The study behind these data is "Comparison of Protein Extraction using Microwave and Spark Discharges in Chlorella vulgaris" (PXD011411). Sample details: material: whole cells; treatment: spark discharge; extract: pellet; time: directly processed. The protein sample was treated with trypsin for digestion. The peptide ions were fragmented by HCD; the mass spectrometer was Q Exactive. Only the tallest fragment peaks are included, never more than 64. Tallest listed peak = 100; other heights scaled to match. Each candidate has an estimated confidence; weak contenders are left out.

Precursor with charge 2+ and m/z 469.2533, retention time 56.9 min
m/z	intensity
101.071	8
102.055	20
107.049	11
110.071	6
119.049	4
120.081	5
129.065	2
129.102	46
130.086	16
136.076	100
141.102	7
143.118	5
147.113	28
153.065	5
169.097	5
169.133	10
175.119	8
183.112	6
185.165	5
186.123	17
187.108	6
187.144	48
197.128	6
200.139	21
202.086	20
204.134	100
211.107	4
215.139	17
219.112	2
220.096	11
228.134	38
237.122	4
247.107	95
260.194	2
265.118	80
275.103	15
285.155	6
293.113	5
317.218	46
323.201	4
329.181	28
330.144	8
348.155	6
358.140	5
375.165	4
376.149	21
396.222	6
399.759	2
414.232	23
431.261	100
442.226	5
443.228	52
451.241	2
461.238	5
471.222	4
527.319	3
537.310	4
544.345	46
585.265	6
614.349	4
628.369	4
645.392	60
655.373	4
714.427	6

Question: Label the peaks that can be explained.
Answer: 147.113 [y1], 204.134 [y2], 317.218 [y3], 431.261 [y4], 544.345 [y5], 645.392 [y6], 323.201 [y6^2], 293.113 [b2], 129.102 [y1-H2O], 130.086 [y1-NH3], 186.123 [y2-H2O], 187.108 [y2-NH3], 414.232 [y4-NH3], 527.319 [y5-NH3], 628.369 [y6-NH3], 396.222 [y7-NH3^2], 275.103 [b2-H2O], 376.149 [b3-H2O], 102.055 [a1], 265.118 [a2], 187.144 [internal-TI-CO], 197.128 [internal-TI-H2O], 200.139 [internal-IN-CO], 215.139 [internal-TI], 228.134 [internal-IN], 285.155 [internal-NLG], 329.181 [internal-TIN], 136.076 [imm(Y)]

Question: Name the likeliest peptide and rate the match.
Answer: EYTINLGK
Confidence: 99%

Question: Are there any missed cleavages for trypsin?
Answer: No missed sites.